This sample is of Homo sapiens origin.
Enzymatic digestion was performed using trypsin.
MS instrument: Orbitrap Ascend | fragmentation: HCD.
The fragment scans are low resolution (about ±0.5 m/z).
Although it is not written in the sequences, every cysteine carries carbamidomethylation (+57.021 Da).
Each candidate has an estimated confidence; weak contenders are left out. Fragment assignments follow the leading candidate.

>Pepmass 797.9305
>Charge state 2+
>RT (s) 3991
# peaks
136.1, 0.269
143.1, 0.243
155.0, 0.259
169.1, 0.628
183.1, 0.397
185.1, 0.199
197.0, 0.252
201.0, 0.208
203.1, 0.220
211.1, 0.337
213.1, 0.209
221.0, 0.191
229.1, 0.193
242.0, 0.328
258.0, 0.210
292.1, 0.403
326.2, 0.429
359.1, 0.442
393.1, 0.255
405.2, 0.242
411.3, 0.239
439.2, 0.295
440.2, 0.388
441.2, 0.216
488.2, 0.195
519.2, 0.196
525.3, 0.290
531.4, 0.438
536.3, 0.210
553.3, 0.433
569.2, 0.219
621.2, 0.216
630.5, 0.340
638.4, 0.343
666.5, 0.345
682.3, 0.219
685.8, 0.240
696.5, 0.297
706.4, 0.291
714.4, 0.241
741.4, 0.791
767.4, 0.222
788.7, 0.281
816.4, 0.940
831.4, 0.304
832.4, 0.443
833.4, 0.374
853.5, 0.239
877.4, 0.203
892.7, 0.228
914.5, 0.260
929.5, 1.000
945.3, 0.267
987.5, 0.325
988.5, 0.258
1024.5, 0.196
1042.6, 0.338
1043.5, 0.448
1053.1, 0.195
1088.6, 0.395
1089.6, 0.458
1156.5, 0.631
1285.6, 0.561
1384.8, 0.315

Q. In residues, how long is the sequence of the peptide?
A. Its length is 15 residues.

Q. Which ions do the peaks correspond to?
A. 155.0 -> y1 | 183.1 -> a2 | 211.1 -> b2 | 292.1 -> b3-18 | 359.1 -> y3 | 411.3 -> a4 | 439.2 -> b4 | 525.3 -> a5 | 531.4 -> y5 | 536.3 -> b5-17 | 553.3 -> b5 | 630.5 -> y6 | 638.4 -> a6 | 666.5 -> b6 | 741.4 -> y14^2 | 816.4 -> y8 | 929.5 -> y9 | 1024.5 -> y10-18 | 1042.6 -> y10 | 1156.5 -> y11 | 1285.6 -> y12 | 1384.8 -> y13

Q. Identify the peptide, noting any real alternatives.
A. IPVENILGEVGDGFK[Label:13C(6)15N(2)], almost certain

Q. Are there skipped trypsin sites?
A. No missed sites.

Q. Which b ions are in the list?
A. b2, b4, b5 and b6.

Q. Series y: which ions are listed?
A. y1, y3, y5, y6, y8, y9, y10, y11, y12, y13 and y14.